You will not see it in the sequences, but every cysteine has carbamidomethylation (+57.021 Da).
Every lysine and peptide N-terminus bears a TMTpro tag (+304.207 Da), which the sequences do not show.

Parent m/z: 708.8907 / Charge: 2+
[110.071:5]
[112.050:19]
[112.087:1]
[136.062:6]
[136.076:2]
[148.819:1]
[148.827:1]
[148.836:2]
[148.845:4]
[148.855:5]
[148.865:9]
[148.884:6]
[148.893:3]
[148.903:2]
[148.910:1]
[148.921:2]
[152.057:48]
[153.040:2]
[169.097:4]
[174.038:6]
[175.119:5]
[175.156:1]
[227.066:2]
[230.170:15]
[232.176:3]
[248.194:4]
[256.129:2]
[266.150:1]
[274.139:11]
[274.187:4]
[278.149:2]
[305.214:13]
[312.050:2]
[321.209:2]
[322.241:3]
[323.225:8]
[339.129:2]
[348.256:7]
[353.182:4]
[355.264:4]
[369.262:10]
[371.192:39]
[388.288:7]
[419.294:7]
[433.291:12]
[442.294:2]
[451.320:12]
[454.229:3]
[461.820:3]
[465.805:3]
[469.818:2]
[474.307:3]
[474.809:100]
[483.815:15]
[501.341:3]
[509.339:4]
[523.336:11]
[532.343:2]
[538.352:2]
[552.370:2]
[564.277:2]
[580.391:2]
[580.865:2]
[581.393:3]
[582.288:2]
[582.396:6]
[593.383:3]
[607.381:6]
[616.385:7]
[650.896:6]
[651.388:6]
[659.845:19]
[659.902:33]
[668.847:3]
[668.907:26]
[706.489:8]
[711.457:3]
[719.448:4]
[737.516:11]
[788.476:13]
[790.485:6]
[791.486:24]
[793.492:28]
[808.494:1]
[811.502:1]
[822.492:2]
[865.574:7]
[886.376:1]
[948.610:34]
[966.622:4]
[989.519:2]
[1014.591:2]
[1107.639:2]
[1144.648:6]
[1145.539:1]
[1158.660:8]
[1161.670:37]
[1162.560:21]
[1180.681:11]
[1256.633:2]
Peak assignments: [(256.129, "y3-H2O"), (274.139, "y3"), (305.214, "whole tag"), (353.182, "y4-H2O"), (371.192, "y4"), (454.229, "y5-H3PO4"), (523.336, "b4-H3PO4 2+"), (582.288, "y6-H3PO4"), (607.381, "b6-H3PO4 2+"), (659.902, "parent-H3PO4 2+"), (737.516, "b1"), (865.574, "b2"), (948.610, "b3-H3PO4")]
Leading candidate: KQT[Phospho]PPAS (99%)
Modified residues: phosphorylation on T3 | Chemical formula: C47[13C]14H104N11[15N]4O20P | Precursor mass error: -0.2 ppm | Matched intensity: 21% | Cleavages seen: 4 of 6 | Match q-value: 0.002 | Species: Mus musculus | Observed mass: 1415.767 Da | Peptide ends: one end was not made by the enzyme | Stretches of unproven order: P5-S7

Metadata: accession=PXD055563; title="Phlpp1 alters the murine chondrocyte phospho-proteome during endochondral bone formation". Sample from Mus musculus. Conditions of this sample: material: chondrocytes; extract: phosphopeptide enriched (Fe-NTA); fraction: 02. The proteins underwent trypsin digestion. Instrument | Orbitrap Fusion Lumos.